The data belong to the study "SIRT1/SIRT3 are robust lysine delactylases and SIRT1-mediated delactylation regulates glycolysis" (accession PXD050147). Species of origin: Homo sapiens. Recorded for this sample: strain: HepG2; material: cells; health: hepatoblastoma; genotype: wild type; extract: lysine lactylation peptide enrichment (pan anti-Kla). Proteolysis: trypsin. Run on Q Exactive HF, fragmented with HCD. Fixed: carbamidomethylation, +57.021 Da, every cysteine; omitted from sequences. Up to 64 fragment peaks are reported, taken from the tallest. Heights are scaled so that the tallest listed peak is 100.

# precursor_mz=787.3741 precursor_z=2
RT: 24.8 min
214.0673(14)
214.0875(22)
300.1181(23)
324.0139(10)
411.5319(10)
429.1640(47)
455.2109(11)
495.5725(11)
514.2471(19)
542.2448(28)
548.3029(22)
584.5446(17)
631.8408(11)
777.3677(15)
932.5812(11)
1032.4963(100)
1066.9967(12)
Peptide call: SPDELPSAGGDGGK(+72.02)SK, less likely, 35% / anything else, more likely than not, 65%
Observed mass: 1572.734 Da
Interpreted peaks: 1032.4963 is y11; 429.1640 is b4; 542.2448 is b5; 300.1181 is b3; 548.3029 is y5; 514.2471 is a5; 777.3677 is y8; 455.2109 is internal PDEL